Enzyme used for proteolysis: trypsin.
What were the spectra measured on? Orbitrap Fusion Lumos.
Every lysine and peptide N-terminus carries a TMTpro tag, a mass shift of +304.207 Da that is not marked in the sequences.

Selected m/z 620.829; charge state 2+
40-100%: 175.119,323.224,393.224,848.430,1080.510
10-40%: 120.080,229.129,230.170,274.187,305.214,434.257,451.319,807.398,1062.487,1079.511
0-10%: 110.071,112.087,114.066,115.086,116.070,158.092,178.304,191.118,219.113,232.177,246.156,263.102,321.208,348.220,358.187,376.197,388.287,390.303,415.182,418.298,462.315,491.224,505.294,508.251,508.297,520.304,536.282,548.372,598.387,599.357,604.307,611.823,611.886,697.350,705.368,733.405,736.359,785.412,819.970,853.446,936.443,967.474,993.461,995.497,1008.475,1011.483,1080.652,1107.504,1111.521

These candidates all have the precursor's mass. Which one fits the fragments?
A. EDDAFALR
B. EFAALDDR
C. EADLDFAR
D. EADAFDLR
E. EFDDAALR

Option C, EADLDFAR.

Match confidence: 99%
Annotated peaks: immonium R-NH3 112.087; immonium F 120.080; y1-NH3+ 158.092; y1+ 175.119; internal FA-CO 191.118; internal FA 219.113; y2-NH3+ 229.129; y2+ 246.156; internal DF 263.102; whole tag 305.214; y3-NH3+ 376.197; y3+ 393.224; internal ADLD 415.182; b1+ 434.257; y4-NH3+ 491.224; b2+ 505.294; y4+ 508.251; y5-NH3+ 604.307; prec-H2O++ 611.823; b4+ 733.405; y6+ 736.359; y7+ 807.398; b5+ 848.430; b6+ 995.497